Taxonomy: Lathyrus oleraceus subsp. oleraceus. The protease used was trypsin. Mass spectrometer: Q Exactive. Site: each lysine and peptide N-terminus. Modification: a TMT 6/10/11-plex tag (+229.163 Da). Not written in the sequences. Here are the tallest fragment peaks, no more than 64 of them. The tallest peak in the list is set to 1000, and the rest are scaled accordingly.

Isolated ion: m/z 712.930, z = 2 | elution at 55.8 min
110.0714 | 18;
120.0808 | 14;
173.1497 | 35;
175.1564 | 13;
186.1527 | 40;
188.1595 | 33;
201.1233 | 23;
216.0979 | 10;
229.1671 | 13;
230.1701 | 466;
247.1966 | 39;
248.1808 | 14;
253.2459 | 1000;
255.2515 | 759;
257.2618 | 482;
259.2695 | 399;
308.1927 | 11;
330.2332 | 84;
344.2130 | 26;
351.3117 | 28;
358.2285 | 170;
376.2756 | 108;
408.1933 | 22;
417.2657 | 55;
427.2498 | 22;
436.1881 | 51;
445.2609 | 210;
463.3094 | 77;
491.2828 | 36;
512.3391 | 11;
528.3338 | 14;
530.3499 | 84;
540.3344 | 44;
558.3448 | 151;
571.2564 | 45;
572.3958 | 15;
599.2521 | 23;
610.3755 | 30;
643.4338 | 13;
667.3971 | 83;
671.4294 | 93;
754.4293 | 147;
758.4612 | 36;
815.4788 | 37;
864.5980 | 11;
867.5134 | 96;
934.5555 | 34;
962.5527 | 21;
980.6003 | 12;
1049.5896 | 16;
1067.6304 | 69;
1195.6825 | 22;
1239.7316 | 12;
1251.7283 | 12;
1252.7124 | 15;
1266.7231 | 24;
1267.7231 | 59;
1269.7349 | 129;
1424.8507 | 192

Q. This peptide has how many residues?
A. 9 residues long.

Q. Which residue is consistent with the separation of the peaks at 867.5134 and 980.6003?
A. With a residue mass of 113.0841, leucine or isoleucine (L/I) matches the gap of 113.0869.

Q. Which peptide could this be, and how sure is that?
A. QSILSGFSK 99%

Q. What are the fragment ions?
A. imm(F) at 120.0808, tag ion at 230.1701, a1 at 330.2332, b1 at 358.2285, y1 at 376.2756, a2 at 417.2657, b2-H2O at 427.2498, b2 at 445.2609, y2 at 463.3094, a3 at 530.3499, b3-H2O at 540.3344, b3 at 558.3448, y3 at 610.3755, a4 at 643.4338, y4 at 667.3971, b4 at 671.4294, y5 at 754.4293, b5 at 758.4612, b6 at 815.4788, y6 at 867.5134, a7 at 934.5555, b7 at 962.5527, y7 at 980.6003, b8 at 1049.5896, y8 at 1067.6304, precursor at 1424.8507

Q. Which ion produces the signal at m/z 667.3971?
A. m/z 667.3971 is labelled y4, which refers to the last 4 residues (GFSK), charge 1+.

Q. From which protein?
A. Cupin type-1 domain-containing protein (KIW84_050650, A0A9D5AEW2, Pisum sativum), residues 171 to 179 (other genes whose proteins hold it: 4).

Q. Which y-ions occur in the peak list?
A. y1, y2, y3, y4, y5, y6, y7 and y8.